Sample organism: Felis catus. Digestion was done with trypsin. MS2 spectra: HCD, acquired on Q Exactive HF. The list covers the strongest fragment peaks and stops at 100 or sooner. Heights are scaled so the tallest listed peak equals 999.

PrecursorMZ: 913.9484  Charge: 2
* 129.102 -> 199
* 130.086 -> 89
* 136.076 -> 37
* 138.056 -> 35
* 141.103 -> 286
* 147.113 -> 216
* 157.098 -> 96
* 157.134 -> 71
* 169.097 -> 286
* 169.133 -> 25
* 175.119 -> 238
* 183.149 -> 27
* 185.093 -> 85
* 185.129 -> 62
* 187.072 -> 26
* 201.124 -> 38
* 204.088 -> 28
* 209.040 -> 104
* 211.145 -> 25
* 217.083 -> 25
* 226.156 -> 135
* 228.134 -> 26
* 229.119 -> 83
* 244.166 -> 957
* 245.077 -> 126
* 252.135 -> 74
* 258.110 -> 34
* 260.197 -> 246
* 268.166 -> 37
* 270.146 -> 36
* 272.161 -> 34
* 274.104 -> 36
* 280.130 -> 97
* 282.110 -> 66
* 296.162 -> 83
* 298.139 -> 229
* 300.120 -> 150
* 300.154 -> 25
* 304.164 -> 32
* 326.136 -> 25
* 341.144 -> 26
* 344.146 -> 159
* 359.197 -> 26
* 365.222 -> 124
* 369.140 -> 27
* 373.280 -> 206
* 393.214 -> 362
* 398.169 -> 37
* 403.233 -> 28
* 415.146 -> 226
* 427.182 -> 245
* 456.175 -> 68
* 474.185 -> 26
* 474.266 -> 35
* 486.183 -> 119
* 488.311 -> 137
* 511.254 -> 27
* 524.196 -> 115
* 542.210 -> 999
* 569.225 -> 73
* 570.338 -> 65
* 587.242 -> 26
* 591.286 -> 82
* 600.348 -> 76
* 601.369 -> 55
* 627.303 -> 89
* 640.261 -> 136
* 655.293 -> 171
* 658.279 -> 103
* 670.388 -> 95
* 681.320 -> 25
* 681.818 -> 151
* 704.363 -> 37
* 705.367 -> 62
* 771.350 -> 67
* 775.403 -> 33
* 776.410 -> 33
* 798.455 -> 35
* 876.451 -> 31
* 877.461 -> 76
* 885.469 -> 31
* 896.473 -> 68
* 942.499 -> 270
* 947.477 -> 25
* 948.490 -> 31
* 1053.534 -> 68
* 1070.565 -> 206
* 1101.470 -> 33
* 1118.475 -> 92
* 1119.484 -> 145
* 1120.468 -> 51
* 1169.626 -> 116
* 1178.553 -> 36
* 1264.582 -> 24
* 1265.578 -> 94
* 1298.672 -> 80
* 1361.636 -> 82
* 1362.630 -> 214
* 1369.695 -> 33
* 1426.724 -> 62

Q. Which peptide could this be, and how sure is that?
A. AISEGAEVQGSGAPVAVER (prob. 90%)

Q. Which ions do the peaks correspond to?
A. a2 = 157.134; y1 = 175.119; b2 = 185.129; a3 = 244.166; int(EGA) = 258.110; int(APV) = 268.166; b3 = 272.161; int(SEG) = 274.104; int(AEV) = 300.154; y2 = 304.164; y3 = 403.233; y4 = 474.266; b6-H2O = 511.254; y6 = 670.388; y15-NH3++ = 705.367; y8 = 798.455; y9 = 885.469; y10 = 942.499; y11-NH3 = 1053.534; y11 = 1070.565; y12 = 1169.626; y13 = 1298.672; y14 = 1369.695; y15 = 1426.724